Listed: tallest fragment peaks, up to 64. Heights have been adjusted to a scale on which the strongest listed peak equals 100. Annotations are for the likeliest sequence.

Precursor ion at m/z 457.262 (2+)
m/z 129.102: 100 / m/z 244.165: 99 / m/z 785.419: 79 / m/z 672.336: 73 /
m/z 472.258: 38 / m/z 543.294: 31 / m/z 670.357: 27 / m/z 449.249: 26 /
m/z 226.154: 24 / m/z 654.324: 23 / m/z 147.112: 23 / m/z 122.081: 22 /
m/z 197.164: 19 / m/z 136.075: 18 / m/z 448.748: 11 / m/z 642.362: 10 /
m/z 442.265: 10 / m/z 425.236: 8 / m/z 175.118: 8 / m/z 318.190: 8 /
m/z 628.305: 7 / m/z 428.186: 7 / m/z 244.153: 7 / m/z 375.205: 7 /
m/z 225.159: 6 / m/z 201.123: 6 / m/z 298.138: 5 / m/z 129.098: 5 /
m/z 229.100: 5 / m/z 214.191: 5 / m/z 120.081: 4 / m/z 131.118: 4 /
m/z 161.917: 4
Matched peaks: 147.112: y1 | 244.165: y2 | 375.205: y3 | 472.258: y4 | 543.294: y5 | 672.336: y6 | 785.419: y7 | 442.265: b4 | 670.357: b6 | 129.102: y1-H2O | 226.154: y2-H2O | 654.324: y6-H2O | 225.159: b2-NH3 | 425.236: b4-NH3 | 214.191: a2 | 642.362: a6 | 448.748: parent-NH3²⁺ | 229.100: internal-PM | 298.138: internal-EAP
What it could be:
1) KIEAPMPK, probability 0.99
Modified residues: none | Calculated monoisotopic mass: 912.5103 Da | Share of listed intensity explained: 80% | From protein: DNA replication licensing factor MCM3 (SS50377_13305, V6M0N2) | Taxon: Spironucleus salmonicida | Observed mass: 912.509 Da | Residues the ladder does not order: none

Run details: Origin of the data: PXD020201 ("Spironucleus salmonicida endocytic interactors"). Species: Spironucleus salmonicida. Protease for the digest: trypsin. Analysis was carried out on Orbitrap Fusion Lumos.